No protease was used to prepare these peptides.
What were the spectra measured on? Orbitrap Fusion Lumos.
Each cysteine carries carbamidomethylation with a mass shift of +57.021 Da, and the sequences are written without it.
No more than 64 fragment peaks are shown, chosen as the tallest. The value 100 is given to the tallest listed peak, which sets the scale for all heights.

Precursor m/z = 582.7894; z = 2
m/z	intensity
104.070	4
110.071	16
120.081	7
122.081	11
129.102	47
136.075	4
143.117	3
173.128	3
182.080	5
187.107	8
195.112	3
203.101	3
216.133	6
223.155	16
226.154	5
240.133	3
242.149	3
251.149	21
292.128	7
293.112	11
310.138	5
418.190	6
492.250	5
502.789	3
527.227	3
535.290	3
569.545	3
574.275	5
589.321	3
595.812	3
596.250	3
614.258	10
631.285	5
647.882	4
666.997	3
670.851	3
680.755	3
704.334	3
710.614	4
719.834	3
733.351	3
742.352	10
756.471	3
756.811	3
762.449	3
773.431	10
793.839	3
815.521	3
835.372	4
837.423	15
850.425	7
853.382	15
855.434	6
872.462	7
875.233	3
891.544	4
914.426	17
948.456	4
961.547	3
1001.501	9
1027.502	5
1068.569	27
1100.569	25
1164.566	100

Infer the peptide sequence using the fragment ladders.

At charge 2+, a precursor m/z of 582.7894 gives a neutral mass of 1163.564 Da.

y series, C-terminal end first, starting from the mass of water plus a proton (19.018):
y1 182.080: +163.062 = Y
y2 310.138: +128.058 = Q
y 914.426: +604.288 = a gap (residues unknown)
y 1027.502: +113.076 = L/I
Last y ion to MH+: 137.07 = H

b ladder, read from the N-terminal end, beginning with a proton (1.007):
b2 251.149: +250.142 = a mass that would fit H + L/I
b4 527.227: +276.078 = a mass that would fit E + M(+15.99)
b5 614.258: +87.031 = S
b6 742.352: +128.094 = K
b7 855.434: +113.082 = L/I
What remains between the final b ion and the whole peptide (MH+, less water)? 291.13 = a mass that would fit Q + Y

So far the sequence reads HL[276.078]SKLQY, with masses in place of the unread parts. Each L may be isoleucine.

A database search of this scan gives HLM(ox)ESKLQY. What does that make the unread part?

276.078 Da is M(ox)E, whose residues add up to 276.078.
Calculated mass 1163.564 Da; observed 1163.564 Da.

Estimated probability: 99%
Ion assignments:
110.071  immonium H
136.075  immonium Y
182.080  y1
223.155  a2
251.149  b2
292.128  y2-H2O
293.112  y2-NH3
310.138  y2
492.250  b8++
527.227  b4
574.275  prec-NH3++
596.250  b5-H2O
614.258  b5
742.352  b6
837.423  b7-H2O
850.425  y7-CH4SO
855.434  b7
914.426  y7
1027.502  y8
1164.566  prec